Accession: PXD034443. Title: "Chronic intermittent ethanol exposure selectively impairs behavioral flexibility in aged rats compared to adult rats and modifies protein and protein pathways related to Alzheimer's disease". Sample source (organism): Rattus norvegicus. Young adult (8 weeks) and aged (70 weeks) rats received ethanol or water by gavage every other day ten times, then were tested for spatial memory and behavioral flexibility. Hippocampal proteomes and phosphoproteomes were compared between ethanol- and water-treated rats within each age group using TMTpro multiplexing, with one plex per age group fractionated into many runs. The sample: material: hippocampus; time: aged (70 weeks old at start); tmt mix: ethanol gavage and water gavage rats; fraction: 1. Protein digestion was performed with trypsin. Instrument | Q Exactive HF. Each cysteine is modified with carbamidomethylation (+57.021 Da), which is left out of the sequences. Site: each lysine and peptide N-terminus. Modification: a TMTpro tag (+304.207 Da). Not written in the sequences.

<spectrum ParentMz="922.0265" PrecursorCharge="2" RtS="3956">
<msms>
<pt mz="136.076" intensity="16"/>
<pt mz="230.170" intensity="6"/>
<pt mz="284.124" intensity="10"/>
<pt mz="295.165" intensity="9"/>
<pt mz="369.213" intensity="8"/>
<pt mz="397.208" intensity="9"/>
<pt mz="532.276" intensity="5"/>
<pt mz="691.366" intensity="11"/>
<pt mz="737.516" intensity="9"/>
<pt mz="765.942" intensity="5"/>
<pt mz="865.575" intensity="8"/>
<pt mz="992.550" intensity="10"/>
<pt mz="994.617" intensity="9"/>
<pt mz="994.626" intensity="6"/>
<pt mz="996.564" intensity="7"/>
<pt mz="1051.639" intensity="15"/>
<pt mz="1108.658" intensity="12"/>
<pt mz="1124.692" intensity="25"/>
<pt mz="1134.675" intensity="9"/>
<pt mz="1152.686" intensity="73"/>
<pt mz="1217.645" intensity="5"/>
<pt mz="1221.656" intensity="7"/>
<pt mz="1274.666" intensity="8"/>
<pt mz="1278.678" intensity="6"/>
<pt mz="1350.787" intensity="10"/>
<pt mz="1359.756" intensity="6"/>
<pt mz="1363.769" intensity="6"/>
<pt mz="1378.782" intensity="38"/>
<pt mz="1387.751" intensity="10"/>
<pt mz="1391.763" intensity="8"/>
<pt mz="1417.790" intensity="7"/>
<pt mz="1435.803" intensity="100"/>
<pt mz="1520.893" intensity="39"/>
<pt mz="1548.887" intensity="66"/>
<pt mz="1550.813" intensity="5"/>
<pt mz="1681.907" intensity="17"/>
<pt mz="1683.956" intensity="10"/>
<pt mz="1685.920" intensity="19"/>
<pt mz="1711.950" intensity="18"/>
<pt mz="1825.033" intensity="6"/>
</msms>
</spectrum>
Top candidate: KQEGTPEGLYL - secure, 99%
Modifications: only the fixed ones
Molecular formula: C71[13C]14H137N15[15N]4O25
Theoretical neutral mass: 1842.0384 Da
Matched intensity: 76%
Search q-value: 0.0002
Organism: Rattus norvegicus
Order taken from the database: P6-E7
Assignments: y2 (295.165) | y6 (691.366) | b1 (737.516) | b2 (865.575) | b3 (994.617) | b4 (1051.639) | b5 (1152.686) | b7 (1378.782) | b8 (1435.803) | b9 (1548.887) | b10 (1711.950) | b5-H2O (1134.675) | b8-H2O (1417.790) | b9-H2O²⁺ (765.942) | a5 (1124.692) | a7 (1350.787) | a9 (1520.893) | a10 (1683.956) | PEG internal (284.124) | PEGL internal (397.208) | imm(Y) (136.076)